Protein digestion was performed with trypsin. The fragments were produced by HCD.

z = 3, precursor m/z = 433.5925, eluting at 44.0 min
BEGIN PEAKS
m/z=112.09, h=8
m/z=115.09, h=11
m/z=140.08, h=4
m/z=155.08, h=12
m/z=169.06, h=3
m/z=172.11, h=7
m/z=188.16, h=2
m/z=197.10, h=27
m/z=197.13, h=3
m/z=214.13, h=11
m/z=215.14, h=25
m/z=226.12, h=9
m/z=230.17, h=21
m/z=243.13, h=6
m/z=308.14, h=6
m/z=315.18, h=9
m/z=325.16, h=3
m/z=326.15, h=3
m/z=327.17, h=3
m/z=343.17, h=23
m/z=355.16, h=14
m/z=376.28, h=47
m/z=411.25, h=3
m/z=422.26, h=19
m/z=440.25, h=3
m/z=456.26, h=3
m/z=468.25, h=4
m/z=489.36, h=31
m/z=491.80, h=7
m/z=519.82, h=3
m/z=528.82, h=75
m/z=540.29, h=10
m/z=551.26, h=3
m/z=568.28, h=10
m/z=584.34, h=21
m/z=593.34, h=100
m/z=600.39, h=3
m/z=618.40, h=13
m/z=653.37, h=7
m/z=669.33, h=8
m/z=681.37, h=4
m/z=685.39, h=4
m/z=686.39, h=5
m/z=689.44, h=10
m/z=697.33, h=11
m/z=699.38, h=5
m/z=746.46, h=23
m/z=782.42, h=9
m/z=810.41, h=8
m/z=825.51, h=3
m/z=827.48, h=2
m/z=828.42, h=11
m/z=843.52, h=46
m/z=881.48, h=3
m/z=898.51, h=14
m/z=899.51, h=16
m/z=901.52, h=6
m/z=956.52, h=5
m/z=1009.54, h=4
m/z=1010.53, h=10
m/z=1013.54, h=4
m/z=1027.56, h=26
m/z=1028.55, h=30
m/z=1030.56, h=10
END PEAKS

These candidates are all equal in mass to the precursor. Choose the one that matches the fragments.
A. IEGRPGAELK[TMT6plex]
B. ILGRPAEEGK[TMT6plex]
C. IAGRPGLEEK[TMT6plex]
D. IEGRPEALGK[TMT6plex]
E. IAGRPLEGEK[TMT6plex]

Answer: A, IEGRPGAELK[TMT6plex]. b and y ions with a match: 13 for A, 2 for B, 3 for C, 8 for D and 3 for E.

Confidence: 99%
Identified fragments: 112.09 is Imm-R-NH3, 155.08 is internal PG, 214.13 is internal GR, 215.14 is a2, 226.12 is internal PGA, 230.17 is intact tag, 243.13 is b2, 325.16 is internal EGR-H2O, 343.17 is internal EGR, 355.16 is internal PGAE, 376.28 is y1, 422.26 is y6++, 456.26 is b4, 468.25 is internal PGAEL, 489.36 is y2, 491.80 is y7-NH3++, 519.82 is y8-H2O++, 528.82 is y8++, 584.34 is y9-H2O++, 593.34 is y9++, 600.39 is y3-H2O, 618.40 is y3, 653.37 is a7, 681.37 is b7, 689.44 is y4, 746.46 is y5, 782.42 is a8, 810.41 is b8, 825.51 is y6-H2O, 843.52 is y6